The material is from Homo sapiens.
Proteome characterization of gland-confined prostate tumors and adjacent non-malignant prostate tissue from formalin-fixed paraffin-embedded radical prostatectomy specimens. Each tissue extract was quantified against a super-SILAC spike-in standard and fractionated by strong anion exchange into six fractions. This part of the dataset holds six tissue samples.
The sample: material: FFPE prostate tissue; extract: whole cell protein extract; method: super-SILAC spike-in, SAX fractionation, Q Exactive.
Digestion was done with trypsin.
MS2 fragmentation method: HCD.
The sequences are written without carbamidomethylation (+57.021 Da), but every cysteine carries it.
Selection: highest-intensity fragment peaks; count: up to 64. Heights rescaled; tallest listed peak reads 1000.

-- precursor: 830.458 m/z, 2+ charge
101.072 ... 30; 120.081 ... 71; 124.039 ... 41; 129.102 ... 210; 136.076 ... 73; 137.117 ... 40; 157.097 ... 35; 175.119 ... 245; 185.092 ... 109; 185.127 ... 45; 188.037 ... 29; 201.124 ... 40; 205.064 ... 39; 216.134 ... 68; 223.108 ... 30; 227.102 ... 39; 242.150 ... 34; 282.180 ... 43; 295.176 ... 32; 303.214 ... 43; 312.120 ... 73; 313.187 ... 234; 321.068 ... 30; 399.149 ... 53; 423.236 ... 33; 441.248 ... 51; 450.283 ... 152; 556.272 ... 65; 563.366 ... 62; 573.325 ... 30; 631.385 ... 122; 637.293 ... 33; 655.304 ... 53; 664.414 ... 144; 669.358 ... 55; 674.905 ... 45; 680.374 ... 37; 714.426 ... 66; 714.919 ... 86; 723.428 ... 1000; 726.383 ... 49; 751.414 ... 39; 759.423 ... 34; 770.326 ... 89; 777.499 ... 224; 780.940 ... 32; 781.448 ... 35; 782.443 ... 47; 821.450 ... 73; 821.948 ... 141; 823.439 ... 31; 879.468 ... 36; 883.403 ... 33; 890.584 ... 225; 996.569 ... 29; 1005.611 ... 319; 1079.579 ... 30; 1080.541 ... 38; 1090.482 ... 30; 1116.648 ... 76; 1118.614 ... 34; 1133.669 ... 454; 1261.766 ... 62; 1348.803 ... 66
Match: [Acetyl]-GDPSKQDILTIFKR (very strong, 99%)
PTMs: acetylation on the N-terminus | Chemical formula: C74H122N20O23 | Calculated mass: 1658.8992 Da | Bonds covered: 13 of 13 | Observed mass: 1658.901 Da
Annotation: {"101.07": "Q immonium", "120.08": "F immonium", "157.10": "int. PS-CO", "175.12": "y1", "185.09": "int. PS", "216.13": "int. SK", "295.18": "int. PSK-H2O", "303.21": "y2", "312.12": "b3", "313.19": "int. PSK", "399.15": "b4", "441.25": "int. PSKQ", "450.28": "y3", "556.27": "int. PSKQD", "563.37": "y4", "631.39": "y10^2+", "637.29": "b6-H2O", "655.30": "b6", "664.41": "y5", "669.36": "int. PSKQDI", "674.91": "y11^2+", "714.43": "y12-H2O^2+", "714.92": "y12-NH3^2+", "723.43": "y12^2+", "770.33": "b7", "777.50": "y6", "780.94": "y13^2+", "781.45": "y13^2+ isotope", "821.45": "p-H2O^2+", "821.95": "p-NH3^2+", "890.58": "y7", "1005.61": "y8", "1116.65": "y9-NH3", "1133.67": "y9", "1261.77": "y10", "1348.80": "y11"}